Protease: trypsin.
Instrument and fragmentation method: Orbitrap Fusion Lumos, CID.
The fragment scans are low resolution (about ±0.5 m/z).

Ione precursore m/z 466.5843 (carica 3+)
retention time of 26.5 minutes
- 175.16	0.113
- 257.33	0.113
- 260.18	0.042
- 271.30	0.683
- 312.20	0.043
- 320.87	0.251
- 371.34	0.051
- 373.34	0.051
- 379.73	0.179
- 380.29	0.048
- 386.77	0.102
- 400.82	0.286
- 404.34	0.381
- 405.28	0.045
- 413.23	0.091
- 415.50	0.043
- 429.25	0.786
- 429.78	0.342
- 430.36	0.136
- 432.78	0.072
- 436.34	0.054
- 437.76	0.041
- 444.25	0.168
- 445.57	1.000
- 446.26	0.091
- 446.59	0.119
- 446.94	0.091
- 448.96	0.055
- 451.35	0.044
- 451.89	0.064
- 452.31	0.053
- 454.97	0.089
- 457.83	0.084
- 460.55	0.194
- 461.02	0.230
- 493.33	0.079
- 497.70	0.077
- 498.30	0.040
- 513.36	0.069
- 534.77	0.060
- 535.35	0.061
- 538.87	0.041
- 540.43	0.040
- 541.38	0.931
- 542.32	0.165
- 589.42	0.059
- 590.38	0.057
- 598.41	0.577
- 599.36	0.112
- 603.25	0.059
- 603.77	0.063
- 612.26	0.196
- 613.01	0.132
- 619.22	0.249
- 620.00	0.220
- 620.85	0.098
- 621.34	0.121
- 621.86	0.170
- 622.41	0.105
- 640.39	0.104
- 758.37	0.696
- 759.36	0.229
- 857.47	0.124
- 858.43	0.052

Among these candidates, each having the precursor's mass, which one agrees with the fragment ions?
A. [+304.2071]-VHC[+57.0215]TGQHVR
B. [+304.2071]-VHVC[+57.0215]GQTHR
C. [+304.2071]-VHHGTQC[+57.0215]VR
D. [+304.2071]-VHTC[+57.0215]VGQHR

B: [+304.2071]-VHVC[+57.0215]GQTHR. For the b and y ions, the match counts are 10 for A, 17 for B, 8 for C and 10 for D.

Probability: 0.99
Peak assignments: 175.16 is y1, 271.30 is y4++ or b2++, 312.20 is y2, 320.87 is b3++, 379.73 is y6++, 400.82 is b4++, 404.34 is b1, 405.28 is b1 M+1, 413.23 is y3, 429.25 is y7++ or b5++, 461.02 is p-H2O+++, 493.33 is b6++, 497.70 is y8++, 513.36 is a2, 541.38 is y4 or b2, 598.41 is y5, 599.36 is y5 M+1, 612.26 is b8++, 640.39 is b3, 758.37 is y6, 759.36 is y6 M+1, 857.47 is y7 or b5